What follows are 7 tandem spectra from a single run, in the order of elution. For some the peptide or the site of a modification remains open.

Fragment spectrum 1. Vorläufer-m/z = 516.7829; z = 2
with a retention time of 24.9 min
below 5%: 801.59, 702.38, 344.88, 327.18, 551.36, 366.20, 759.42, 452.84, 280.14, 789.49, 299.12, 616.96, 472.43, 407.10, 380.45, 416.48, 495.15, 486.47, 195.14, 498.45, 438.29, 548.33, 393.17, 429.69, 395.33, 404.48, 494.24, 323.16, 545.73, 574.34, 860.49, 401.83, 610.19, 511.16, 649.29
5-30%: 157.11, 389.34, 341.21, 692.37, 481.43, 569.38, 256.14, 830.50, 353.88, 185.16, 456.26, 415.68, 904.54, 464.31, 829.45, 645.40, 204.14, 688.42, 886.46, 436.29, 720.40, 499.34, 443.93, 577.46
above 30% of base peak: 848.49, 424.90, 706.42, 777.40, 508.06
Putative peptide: ALVGHVDHGK
Certainty: tentative
Runners-up: AVIGHVDHGK - speculative
Labelled peaks, taking the likeliest candidate: 204.14 is y2, 456.26 is y4, 848.49 is y8, 424.90 is y8^2, 481.43 is y9^2, 185.16 is b2, 577.46 is b6, 829.45 is b8, 886.46 is b9, 438.29 is y4-H2O, 830.50 is y8-H2O, 157.11 is a2, 256.14 is a3, 341.21 is y3 or b4, 692.37 is y6 or b7, 508.06 is precursor-H2O^2

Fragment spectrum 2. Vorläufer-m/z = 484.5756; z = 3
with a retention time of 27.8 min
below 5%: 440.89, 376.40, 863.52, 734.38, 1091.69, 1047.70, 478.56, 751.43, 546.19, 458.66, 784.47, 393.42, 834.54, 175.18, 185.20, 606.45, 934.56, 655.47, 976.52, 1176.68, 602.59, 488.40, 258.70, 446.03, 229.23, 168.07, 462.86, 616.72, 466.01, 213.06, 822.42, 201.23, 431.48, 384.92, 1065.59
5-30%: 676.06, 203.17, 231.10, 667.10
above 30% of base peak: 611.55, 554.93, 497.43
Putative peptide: TEIDLEQYRER
Certainty: firm
Matched intensity: 87%
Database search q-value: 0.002
Labelled peaks: 751.43 is y5, 376.40 is y5^2, 440.89 is y6^2, 497.43 is y7^2, 554.93 is y8^2, 611.55 is y9^2, 676.06 is y10^2, 231.10 is b2, 734.38 is y5-NH3, 863.52 is y6-NH3, 1091.69 is y8-NH3, 667.10 is y10-H2O^2, 203.17 is a2, 478.56 is precursor-H2O^3

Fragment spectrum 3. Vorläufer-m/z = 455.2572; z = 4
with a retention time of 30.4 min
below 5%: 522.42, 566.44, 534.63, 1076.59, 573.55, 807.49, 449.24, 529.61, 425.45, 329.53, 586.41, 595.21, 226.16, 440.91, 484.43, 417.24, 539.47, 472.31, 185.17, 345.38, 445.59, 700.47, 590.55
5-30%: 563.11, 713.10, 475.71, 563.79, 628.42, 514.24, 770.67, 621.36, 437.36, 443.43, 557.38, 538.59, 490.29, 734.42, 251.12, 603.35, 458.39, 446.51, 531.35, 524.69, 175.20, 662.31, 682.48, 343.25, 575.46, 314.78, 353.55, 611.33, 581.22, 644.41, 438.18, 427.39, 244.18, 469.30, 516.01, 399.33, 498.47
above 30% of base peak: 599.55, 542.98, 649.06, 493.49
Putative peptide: MFDKVLVANRGEIAVR
Certainty: firm
Matched intensity: 66%
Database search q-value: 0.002
Labelled peaks: 175.20 is y1, 345.38 is y3, 458.39 is y4, 644.41 is y6, 493.49 is y9^2, 542.98 is y10^2, 599.55 is y11^2, 649.06 is y12^2, 713.10 is y13^2, 475.71 is y13^3, 770.67 is y14^2, 514.24 is y14^3, 563.11 is y15^3, 522.42 is b4, 621.36 is b5, 734.42 is b6, 603.35 is b5-H2O, 251.12 is a2

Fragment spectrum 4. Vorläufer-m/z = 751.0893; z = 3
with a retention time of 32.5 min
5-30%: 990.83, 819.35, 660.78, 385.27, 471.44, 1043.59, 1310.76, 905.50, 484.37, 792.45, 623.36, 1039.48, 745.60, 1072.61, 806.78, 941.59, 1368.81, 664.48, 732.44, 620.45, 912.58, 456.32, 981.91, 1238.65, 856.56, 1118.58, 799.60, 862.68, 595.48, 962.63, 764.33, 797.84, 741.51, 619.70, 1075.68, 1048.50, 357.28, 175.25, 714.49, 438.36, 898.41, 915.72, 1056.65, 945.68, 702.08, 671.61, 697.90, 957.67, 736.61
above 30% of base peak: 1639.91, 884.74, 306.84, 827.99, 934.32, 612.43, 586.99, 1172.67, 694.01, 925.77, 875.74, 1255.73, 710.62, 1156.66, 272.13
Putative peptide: GDVIVIGATNRVDTLDPALRR
Certainty: firm
Matched intensity: 58%
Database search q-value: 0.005
Labelled peaks: 175.25 is y1, 612.43 is y5, 306.84 is y5^2, 941.59 is y8, 1056.65 is y9, 438.36 is y11^3, 764.33 is y13^2, 799.60 is y14^2, 827.99 is y15^2, 884.74 is y16^2, 934.32 is y17^2, 623.36 is y17^3, 990.83 is y18^2, 660.78 is y18^3, 694.01 is y19^3, 732.44 is y20^3, 272.13 is b3, 385.27 is b4, 484.37 is b5, 1310.76 is b13, 1639.91 is b16, 595.48 is y5-NH3, 875.74 is y16-H2O^2, 357.28 is a4, 456.32 is a5

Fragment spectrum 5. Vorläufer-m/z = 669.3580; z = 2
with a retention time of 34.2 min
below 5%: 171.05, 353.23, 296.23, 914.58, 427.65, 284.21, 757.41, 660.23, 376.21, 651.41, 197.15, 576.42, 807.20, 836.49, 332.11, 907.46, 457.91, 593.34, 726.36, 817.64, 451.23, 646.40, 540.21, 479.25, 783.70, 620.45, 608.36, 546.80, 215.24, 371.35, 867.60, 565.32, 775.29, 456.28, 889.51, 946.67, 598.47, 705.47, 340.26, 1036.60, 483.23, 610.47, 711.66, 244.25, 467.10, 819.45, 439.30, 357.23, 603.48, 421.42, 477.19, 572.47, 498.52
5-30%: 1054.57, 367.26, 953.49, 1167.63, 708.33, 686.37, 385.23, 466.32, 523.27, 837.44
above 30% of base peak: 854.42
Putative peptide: AVITVPAYFNDK
Certainty: firm
Matched intensity: 69%
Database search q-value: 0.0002
Labelled peaks: 376.21 is y3, 523.27 is y4, 686.37 is y5, 757.41 is y6, 854.42 is y7, 427.65 is y7^2, 953.49 is y8, 1054.57 is y9, 1167.63 is y10, 171.05 is b2, 284.21 is b3, 385.23 is b4, 836.49 is y7-H2O, 837.44 is y7-NH3, 367.26 is b4-H2O, 466.32 is b5-H2O

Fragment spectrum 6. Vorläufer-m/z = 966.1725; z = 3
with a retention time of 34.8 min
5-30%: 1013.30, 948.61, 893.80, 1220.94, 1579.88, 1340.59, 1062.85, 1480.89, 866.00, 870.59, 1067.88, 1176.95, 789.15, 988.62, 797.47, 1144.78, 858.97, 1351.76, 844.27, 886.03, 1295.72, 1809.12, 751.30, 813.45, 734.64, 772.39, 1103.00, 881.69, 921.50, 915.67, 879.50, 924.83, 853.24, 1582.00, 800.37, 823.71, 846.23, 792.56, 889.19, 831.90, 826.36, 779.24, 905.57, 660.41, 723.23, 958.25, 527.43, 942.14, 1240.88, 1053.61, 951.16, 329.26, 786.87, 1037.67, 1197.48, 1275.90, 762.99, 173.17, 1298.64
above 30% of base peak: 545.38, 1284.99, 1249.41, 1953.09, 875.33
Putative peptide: SLQAGSNDVESARPGGLLGVGTGLDPSLTK
Certainty: good
Matched intensity: 41%
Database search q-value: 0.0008
Labelled peaks: 545.38 is y5, 660.41 is y6, 988.62 is y10, 1144.78 is y12, 1582.00 is y17, 1809.12 is y19, 948.61 is y20^2, 1013.30 is y21^2, 1220.94 is y25^2, 1249.41 is y26^2, 1284.99 is y27^2, 329.26 is b3, 1176.95 is b25^2, 813.45 is y8-NH3, 1275.90 is y27-H2O^2, 1298.64 is b13-NH3, 173.17 is a2, 527.43 is y5-H2O or b6-NH3, 1053.61 is b23-H2O^2 or y22-H2O^2, 1062.85 is y22^2 or b23^2

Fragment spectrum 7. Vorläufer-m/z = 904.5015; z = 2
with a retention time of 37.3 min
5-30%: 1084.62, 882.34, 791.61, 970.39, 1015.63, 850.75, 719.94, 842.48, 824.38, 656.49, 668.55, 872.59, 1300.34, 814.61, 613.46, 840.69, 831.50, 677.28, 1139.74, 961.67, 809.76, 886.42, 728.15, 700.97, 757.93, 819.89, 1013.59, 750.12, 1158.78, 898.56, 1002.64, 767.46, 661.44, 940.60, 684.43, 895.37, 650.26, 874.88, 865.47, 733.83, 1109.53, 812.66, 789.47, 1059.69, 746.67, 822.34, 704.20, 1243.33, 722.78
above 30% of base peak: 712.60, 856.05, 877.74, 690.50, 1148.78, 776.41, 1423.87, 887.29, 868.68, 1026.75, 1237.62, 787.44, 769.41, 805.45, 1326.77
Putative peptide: LGVDPPAGVLLYGPPGTGK
Certainty: good
Matched intensity: 19%
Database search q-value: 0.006
Labelled peaks: 613.46 is y7, 776.41 is y8, 1002.64 is y10, 1158.78 is y12, 1326.77 is y14, 1423.87 is y15, 712.60 is y15^2, 650.26 is b7, 1084.62 is y11-NH3

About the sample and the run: Cell pellet bead-beaten in RIPA buffer; proteins separated on 3-8% Tris-acetate gel, silver-stained, sliced by size range, reduced, alkylated, trypsin-digested in gel; nanoLC-MS/MS on Orbitrap Fusion Lumos. Experimental condition: run type: fraction series; organism: Candidatus Nanohaloarchaeum antarcticus with Halorubrum lacusprofundi (enrichment co-culture); material: cells (whole cell protein extract); extract: SDS-PAGE gel slice, in-gel trypsin digest; fraction: gel slice 95-175 kDa. Proteolytic enzyme: trypsin. Tandem mass spectra were obtained on Orbitrap Fusion Lumos. The fragment scans are low resolution (about ±0.5 m/z).